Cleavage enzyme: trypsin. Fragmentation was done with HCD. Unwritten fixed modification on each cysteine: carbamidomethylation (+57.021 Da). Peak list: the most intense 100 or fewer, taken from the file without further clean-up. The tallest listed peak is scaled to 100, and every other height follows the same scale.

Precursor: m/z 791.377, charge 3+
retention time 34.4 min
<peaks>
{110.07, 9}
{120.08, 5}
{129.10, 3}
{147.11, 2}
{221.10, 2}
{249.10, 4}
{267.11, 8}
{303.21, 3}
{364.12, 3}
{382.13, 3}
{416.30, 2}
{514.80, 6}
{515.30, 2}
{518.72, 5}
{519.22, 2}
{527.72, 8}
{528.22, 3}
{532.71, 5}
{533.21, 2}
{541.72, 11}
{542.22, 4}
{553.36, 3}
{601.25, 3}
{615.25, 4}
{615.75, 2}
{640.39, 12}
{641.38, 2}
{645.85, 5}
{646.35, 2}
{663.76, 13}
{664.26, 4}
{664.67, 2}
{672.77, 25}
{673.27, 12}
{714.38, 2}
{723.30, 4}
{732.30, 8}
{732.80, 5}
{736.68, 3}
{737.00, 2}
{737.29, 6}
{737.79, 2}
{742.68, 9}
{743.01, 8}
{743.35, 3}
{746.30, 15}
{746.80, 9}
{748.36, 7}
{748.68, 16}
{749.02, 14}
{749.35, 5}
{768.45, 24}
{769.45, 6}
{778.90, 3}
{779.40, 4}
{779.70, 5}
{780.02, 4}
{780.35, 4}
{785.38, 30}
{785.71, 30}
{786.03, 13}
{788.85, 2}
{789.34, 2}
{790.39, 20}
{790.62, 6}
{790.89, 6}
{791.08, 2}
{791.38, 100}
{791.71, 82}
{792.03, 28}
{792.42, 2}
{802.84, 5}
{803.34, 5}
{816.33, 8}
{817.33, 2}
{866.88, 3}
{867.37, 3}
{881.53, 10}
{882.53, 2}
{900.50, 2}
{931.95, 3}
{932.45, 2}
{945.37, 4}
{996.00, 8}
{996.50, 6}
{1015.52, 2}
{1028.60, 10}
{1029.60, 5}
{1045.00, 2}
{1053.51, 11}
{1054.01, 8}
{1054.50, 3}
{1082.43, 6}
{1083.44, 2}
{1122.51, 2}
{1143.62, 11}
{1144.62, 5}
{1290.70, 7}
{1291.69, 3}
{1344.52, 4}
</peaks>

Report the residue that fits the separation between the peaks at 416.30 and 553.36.
Observed 137.06, residue mass 137.06, matched to histidine (H).

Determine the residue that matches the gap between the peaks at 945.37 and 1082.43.
A gap of 137.06 fits histidine (H), residue mass 137.06.

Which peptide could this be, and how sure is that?
* EHDYRDEHFDFIQSHIRK | confident

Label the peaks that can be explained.
H immonium	110.07
F immonium	120.08
y_1-H2O	129.10
y_1	147.11
b_2-H2O	249.10
b_2	267.11
y_2	303.21
b_3-H2O	364.12
b_3	382.13
y_3	416.30
y_8++	514.80
y_8++ 13C	515.30
b_8-H2O++	532.71
b_8-H2O++ 13C	533.21
b_8++	541.72
b_8++ 13C	542.22
y_4	553.36
b_9++	615.25
b_9++ 13C	615.75
y_5	640.39
y_10++	645.85
y_10++ 13C	646.35
b_10-H2O++	663.76
b_10-H2O++ 13C	664.26
b_10++	672.77
b_10++ 13C	673.27
y_11++	714.38
b_11-H2O++	737.29
b_11-H2O++ 13C	737.79
b_11++	746.30
b_11++ 13C	746.80
y_17+++	748.36
y_6	768.45
y_6 13C	769.45
y_12++	778.90
y_12++ 13C	779.40
precursor-H2O+++	785.38
precursor-H2O+++ 13C	785.71
precursor+++	791.38
b_12++	802.84
b_12++ 13C	803.34
b_6	816.33
b_6 13C	817.33
b_13++	866.88
b_13++ 13C	867.37
y_7	881.53
y_7 13C	882.53
b_7	945.37
y_15++	996.00
y_15++ 13C	996.50
y_8	1028.60
y_8 13C	1029.60
y_16-NH3++	1045.00
y_16++	1053.51
y_16++ 13C	1054.01
y_16++ 13C2	1054.50
b_8	1082.43
b_8 13C	1083.44
y_9	1143.62
y_9 13C	1144.62
y_10	1290.70
y_10 13C	1291.69
b_10	1344.52